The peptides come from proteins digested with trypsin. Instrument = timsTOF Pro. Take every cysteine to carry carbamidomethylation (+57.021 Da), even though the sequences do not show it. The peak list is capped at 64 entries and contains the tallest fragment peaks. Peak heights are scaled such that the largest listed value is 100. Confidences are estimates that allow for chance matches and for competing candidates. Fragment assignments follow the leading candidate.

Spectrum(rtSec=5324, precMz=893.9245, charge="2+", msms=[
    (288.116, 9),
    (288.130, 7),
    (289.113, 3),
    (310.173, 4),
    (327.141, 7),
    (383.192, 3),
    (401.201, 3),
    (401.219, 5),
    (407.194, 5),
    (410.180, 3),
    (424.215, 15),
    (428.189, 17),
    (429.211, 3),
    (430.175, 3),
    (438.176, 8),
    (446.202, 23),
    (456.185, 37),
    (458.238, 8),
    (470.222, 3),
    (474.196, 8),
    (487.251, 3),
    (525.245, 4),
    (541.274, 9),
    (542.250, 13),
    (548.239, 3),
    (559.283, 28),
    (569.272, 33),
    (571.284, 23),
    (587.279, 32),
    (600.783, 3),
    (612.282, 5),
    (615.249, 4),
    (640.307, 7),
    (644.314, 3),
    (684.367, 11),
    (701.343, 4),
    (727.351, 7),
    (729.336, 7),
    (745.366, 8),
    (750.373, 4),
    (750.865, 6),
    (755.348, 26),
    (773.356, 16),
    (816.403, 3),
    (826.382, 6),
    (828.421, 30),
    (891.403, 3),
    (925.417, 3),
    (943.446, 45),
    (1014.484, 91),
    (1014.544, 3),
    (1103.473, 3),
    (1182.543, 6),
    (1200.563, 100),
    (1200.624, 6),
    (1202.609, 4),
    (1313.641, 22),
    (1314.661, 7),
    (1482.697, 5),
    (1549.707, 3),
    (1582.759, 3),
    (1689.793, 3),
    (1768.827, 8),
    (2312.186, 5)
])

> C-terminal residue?
The residue is lysine (K).

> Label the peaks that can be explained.
1200.563,y10
1014.484,y9
943.446,y8
456.185,b4-H2O
569.272,b5-H2O
587.279,b5
828.421,y7
559.283,a5
755.348,b6-H2O
571.284,y4
446.202,a4
1313.641,y11
773.356,b6
424.215,y3
684.367,y5
288.116,b3
745.366,a6
458.238,int(GTWL)
474.196,b4
288.130,int(TW)
826.382,b7-H2O
1182.543,y10-H2O
401.219,int(TWL)
1482.697,y12-NH3
407.194,y3-NH3
310.173,y2
600.783,y10(2+)
1103.473,b10
1582.759,y13-H2O

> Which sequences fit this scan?
EGTWLWADGSIFNYK, 0.99

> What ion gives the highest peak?
m/z 1200.563 is due to y10, that is, the last 10 residues (WADGSIFNYK), charge 1+.

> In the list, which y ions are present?
y2, y3, y4, y5, y7, y8, y9, y10 and y11.